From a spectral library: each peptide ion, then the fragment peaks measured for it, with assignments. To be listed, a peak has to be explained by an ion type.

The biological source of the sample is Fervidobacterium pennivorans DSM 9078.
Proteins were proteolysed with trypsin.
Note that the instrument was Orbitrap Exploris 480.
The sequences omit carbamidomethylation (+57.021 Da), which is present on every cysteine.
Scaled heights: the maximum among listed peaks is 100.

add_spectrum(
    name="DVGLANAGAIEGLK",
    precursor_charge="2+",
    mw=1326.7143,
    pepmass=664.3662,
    mz=[129.103, 130.087, 143.118, 147.113, 157.134, 171.113, 185.127, 186.088, 187.108, 215.103, 242.150, 260.198, 272.125, 314.145, 317.219, 385.211, 446.261, 456.245, 559.347, 630.385, 687.405, 758.441, 855.462, 872.485, 943.522, 1056.607, 1113.630],
    intensity=[42, 13, 30, 28, 6, 22, 6, 9, 98, 53, 10, 9, 100, 8, 21, 13, 22, 7, 14, 10, 53, 35, 9, 59, 89, 6, 31],
    label=["y1-18", "y1-17", "int GL-28", "y1", "int LA-28", "int GL", "int LA", "int AN", "a2", "b2", "int GLA", "y2", "b3", "int ANAG", "y3", "b4", "y4", "b5", "y5", "y6", "y7", "y8", "y9-17", "y9", "y10", "y11", "y12"]
)
How sure: firm

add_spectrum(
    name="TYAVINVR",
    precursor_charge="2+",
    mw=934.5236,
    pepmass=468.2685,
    mz=[136.076, 158.093, 175.119, 237.123, 265.119, 336.156, 501.314, 600.381, 671.420],
    intensity=[27, 12, 43, 100, 20, 6, 23, 22, 77],
    label=["imm(Y)", "y1-17", "y1", "a2", "b2", "b3", "y4", "y5", "y6"]
)
How sure: firm